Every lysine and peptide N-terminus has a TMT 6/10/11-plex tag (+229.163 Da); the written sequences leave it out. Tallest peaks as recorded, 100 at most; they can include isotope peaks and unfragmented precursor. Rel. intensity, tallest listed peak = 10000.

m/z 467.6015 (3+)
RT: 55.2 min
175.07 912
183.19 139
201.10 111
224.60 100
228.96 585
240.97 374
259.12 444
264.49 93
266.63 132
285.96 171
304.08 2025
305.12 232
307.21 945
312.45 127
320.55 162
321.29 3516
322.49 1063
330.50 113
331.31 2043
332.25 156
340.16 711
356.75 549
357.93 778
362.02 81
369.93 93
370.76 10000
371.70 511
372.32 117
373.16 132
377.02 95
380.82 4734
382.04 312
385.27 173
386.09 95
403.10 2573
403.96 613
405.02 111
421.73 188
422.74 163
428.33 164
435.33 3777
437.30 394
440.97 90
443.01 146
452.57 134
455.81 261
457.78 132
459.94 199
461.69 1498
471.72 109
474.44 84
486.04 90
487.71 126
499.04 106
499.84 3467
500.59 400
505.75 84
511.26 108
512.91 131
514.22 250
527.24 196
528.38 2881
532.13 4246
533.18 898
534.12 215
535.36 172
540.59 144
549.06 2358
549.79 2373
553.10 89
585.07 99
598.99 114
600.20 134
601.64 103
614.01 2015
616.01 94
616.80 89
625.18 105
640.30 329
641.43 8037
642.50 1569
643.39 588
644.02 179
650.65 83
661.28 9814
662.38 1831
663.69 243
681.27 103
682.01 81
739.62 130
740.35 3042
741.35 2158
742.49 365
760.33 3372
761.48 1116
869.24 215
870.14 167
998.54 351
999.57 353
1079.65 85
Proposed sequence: LQGLVEEVER (secure)
Elemental formula: C58[13C]4H106N15[15N]O20; Theoretical neutral mass: 1399.7874 Da; Error: -3.4 ppm; Explained intensity: 79%; Bond coverage: 7 of 9; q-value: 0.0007; Protein's organism: Homo sapiens; Precursor neutral mass: 1399.783 Da; Stretches of unproven order: L1-G3
Explained peaks: {"175.07": "y1", "304.08": "y2", "403.10": "y3", "532.13": "y4", "661.28": "y5", "331.31": "y5 2+", "760.33": "y6", "380.82": "y6 2+", "437.30": "y7 2+", "528.38": "b3", "641.43": "b4", "321.29": "b4 2+", "740.35": "b5", "370.76": "b5 2+", "435.33": "b6 2+", "998.54": "b7", "499.84": "b7 2+", "549.79": "b8 2+", "614.01": "b9 2+", "514.22": "y4-H2O", "461.69": "precursor-H2O 3+", "403.96": "y3 isotope", "533.18": "y4 isotope", "642.50": "b4 isotope", "662.38": "y5 isotope", "761.48": "y6 isotope"}

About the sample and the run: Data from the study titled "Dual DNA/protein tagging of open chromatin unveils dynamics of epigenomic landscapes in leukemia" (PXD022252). The biological material was derived from Homo sapiens. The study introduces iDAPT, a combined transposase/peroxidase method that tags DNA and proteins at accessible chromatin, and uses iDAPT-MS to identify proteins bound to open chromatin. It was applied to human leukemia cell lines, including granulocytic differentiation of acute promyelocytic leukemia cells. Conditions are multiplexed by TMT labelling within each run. Proteins were cut into peptides with trypsin. Acquisition details: instrument LTQ Orbitrap, fragmentation CID. Fragments were measured at unit resolution, so match them within 0.5 m/z.